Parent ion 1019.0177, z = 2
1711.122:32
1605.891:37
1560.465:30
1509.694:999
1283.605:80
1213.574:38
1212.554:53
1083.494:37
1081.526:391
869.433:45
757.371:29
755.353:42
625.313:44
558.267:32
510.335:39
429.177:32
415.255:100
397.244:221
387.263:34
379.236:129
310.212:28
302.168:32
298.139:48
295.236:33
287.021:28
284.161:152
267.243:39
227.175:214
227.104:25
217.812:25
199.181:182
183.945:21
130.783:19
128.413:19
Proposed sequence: LISTLPEAMPDLMTEFTK
Certainty: 0.90
PTMs: none; Precursor error: -0.1 ppm; Share of listed intensity explained: 83%; Backbone bonds with an ion: 8 of 17; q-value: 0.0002; Protein match: Dynactin subunit 5 (LOC113498955, A0A7E5W357); Taxon: Trichoplusia ni; Neutral mass: 2036.021 Da
Peak labels:
- 1509.694: y13
- 1081.526: y9
- 397.244: b4-H2O
- 227.175: b2
- 199.181: a2
- 284.161: internal IST-H2O
- 415.255: b4
- 1283.605: y11
- 1212.554: y10
- 298.139: internal PEA
- 869.433: y7
- 625.313: y5
- 755.353: y13(2+)
- 510.335: b5-H2O
- 387.263: a4
- 302.168: internal IST
- 429.177: internal PEAM
- 227.104: internal PE

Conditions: The study covers Spodoptera frugiperda and Trichoplusia ni. The sample: strain: High Five; material: cells; extract: tryptic peptides, high pH reversed-phase prefractionated; method: MaxQuant Andromeda peak list, HCD FTMS. The protease here was trypsin. Fragment m/z values are singly charged equivalents where a charge could be assigned, and as recorded otherwise.